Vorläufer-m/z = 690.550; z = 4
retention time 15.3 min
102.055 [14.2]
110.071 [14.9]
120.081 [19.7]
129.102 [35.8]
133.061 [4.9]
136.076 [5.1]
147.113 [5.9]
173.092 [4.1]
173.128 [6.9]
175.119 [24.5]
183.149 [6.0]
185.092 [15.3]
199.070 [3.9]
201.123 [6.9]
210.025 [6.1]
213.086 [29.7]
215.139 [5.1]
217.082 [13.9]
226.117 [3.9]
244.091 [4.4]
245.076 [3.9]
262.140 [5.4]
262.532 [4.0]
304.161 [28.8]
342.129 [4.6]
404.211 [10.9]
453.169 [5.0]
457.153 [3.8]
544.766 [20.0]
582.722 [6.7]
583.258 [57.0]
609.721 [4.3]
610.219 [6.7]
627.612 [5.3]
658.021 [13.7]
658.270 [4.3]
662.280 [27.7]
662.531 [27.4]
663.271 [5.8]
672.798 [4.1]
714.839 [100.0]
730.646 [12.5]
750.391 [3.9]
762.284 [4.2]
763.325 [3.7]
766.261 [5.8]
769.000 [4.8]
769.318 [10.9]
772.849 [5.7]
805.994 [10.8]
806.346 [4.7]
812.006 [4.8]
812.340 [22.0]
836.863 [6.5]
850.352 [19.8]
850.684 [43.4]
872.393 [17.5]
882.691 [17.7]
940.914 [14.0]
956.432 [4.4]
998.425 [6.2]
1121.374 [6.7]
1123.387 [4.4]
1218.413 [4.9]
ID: IPDEN[+0.9840]GHDHAEDPQDEQERIEER
P(correct): 98%
Modified residues: deamidation on N5 | Chemical formula: C111H167N35O48 | Bonds covered: 13 of 22 | Protein match: Ankyrin-2 (ANK2, Q01484) | Position in protein: 3550-3572 | Protein's organism: Homo sapiens | Observed mass: 2758.171 Da | Order not fixed by the main ion series: G6-H7, E11-D12, P13-D15, E16-E21
Assigned peaks: 714.839 -> y11^2 | 850.684 -> y21^3 M+1 | 304.161 -> y2 | 175.119 -> y1 | 544.766 -> y8^2 | 850.352 -> y21^3 | 882.691 -> y22^3 | 872.393 -> y14^2 | 110.071 -> immonium H | 102.055 -> immonium E | 940.914 -> y15^2 | 730.646 -> y18^3 | 836.863 -> y13^2 | 998.425 -> y16^2 | 183.149 -> a2 | 627.612 -> y15^3 | 453.169 -> int(DHAE) | 769.000 -> y19^3 | 812.006 -> y20^3 | 342.129 -> int(PDE) | 457.153 -> int(PDEN[+0.9840])

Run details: The sample is from Homo sapiens. Proteins were proteolysed with trypsin. Ion dissociation was performed by HCD.